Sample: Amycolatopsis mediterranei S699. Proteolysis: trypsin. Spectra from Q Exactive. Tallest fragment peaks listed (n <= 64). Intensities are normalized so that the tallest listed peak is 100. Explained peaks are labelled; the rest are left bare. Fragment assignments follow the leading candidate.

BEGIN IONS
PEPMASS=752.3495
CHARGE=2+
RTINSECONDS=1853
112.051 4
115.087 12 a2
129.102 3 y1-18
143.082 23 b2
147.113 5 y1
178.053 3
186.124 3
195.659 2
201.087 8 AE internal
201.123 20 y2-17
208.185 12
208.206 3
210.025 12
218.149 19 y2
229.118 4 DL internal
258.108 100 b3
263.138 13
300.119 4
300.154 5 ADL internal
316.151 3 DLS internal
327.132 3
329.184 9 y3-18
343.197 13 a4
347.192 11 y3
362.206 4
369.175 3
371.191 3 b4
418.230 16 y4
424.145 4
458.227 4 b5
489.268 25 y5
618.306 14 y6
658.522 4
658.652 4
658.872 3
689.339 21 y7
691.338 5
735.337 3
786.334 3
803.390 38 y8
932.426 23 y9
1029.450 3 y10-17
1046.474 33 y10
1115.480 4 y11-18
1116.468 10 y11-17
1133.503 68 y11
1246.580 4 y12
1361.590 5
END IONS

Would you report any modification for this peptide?
No modifications to list.

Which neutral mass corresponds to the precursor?
1502.684 Da, calculated as (m/z − 1.00728) × 2.

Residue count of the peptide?
Residues: 15.

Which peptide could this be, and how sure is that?
AADLSNENAEAAEAK
How sure: 0.99
Close rivals: n/a

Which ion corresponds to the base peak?
Peak m/z 258.108 -> b3: the first 3 residues (AAD), charge 1+.

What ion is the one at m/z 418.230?
Peak m/z 418.230 -> y4: the last 4 residues (AEAK), charge 1+.

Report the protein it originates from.
TPR-repeat-containing protein (RAM_30925, A0A9R0P1R6), residues 670 to 684.

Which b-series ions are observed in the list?
b2, b3, b4 and b5.